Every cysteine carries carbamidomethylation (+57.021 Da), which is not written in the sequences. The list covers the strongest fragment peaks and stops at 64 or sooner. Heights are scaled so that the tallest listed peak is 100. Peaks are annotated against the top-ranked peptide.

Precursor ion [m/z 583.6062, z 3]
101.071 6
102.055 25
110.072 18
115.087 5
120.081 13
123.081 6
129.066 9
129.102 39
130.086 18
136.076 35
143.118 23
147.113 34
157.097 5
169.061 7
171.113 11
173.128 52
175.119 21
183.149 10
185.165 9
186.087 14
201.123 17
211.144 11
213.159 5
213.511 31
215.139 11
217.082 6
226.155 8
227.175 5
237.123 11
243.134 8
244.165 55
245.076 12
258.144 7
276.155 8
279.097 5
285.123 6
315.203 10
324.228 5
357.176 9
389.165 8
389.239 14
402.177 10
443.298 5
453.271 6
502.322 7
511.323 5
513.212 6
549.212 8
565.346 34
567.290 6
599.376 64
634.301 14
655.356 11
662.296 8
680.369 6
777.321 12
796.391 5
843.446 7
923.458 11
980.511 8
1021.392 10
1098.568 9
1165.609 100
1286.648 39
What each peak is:
y5	599.376
y1-H2O	129.102
imm(Y)	136.076
y1	147.113
imm(E)	102.055
imm(H)	110.072
y1-NH3	130.086
a5	634.301
y3	389.239
b6	777.321
a2	237.123
b3	402.177
b8	1021.392
b5	662.296
y2	276.155
b6++	389.165
b4	549.212
y2-H2O	258.144
y4	502.322
y7	843.446
int. HM(+15.99)ID	513.212
int. EPIL	453.271
int. PIL	324.228
Candidate: TYHM(+15.99)IDEDEPILEK (prob. 99%)
Mods: oxidation on M4; Chemical formula: C76H117N17O28S; Matched intensity: 37%; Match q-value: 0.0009; Precursor neutral mass: 1747.797 Da; Residues the ladder does not order: T1-H3

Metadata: Species: Nicotiana benthamiana. Protease for the digest: trypsin. Fragment peaks have been charge-reduced to 1+ wherever their charge could be determined.